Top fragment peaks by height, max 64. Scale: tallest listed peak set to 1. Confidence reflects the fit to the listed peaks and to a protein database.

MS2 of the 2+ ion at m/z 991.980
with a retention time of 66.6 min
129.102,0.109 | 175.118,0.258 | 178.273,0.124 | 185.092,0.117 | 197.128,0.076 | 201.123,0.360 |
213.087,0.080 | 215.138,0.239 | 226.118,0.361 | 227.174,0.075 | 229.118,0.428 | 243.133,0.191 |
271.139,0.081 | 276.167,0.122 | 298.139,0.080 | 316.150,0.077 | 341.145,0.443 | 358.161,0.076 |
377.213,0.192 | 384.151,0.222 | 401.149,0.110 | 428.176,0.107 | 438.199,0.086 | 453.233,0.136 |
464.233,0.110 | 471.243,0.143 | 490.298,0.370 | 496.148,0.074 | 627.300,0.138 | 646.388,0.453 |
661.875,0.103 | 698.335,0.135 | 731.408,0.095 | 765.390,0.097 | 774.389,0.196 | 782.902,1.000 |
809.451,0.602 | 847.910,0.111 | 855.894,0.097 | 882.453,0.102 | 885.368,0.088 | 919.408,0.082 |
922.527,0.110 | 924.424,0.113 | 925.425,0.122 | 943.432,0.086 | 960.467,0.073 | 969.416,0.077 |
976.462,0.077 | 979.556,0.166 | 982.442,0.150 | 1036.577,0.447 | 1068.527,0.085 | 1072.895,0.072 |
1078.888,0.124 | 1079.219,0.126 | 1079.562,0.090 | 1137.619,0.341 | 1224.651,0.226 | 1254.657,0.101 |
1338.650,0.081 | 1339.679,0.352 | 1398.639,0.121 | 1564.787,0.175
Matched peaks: 782.902 [y15++] | 809.451 [y7+] | 646.388 [y6+] | 1036.577 [y10+] | 341.145 [int. PQD] | 229.118 [b2+] | 490.298 [y4+] | 226.118 [int. PQ] | 201.123 [a2+] | 1339.679 [y13+] | 1137.619 [y11+] | 175.118 [y1+] | 215.138 [int. LT] | 1224.651 [y12+] | 774.389 [y15-NH3++] | 377.213 [y3+] | 1564.787 [y15+] | 979.556 [y9+] | 276.167 [y2+] | 401.149 [b4-H2O+] | 922.527 [y8+] | 428.176 [int. PQDS] | 298.139 [b3-H2O+] | 316.150 [b3+] | 197.128 [int. LT-H2O]
Sequence: DISCPQDSTGGIYGVLTTR, probability 99%
Chemical formula: C83H135N23O31S
Explained intensity: 64%
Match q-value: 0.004
Observed mass: 1981.945 Da
Specificity: one end was not made by the enzyme

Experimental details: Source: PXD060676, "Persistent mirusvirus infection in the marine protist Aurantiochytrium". Sample details: organism: Aurantiochytrium limacinum; strain: ATCC MYA-1381. Protease for the digest: trypsin. Tandem mass spectra were obtained on Orbitrap Fusion Lumos by means of HCD fragmentation.